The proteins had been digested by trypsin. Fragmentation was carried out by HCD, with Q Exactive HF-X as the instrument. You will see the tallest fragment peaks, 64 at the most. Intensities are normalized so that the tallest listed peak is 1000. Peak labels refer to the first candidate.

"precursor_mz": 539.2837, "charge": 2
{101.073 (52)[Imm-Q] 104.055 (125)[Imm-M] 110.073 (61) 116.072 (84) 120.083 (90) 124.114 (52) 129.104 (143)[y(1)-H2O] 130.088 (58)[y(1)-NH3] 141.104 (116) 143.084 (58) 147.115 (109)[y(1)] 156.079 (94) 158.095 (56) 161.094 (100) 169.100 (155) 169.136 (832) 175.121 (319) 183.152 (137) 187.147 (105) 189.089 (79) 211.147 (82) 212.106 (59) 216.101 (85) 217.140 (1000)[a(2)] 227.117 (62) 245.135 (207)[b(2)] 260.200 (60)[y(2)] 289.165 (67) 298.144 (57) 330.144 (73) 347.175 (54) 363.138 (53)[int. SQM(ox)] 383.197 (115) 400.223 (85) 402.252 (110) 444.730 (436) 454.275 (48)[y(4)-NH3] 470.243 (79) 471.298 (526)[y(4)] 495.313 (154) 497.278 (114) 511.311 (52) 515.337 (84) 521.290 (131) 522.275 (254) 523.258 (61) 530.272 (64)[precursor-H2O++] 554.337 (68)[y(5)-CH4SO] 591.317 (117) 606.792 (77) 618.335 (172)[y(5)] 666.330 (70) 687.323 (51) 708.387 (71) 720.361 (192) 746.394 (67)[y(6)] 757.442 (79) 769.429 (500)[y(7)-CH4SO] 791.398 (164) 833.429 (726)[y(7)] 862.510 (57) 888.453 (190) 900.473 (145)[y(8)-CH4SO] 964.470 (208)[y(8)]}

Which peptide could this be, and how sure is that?
IMSQM(ox)PNLK
ID confidence: 99%

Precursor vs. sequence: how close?
Since the calculated m/z is 539.2752, the error works out to +15.8 ppm.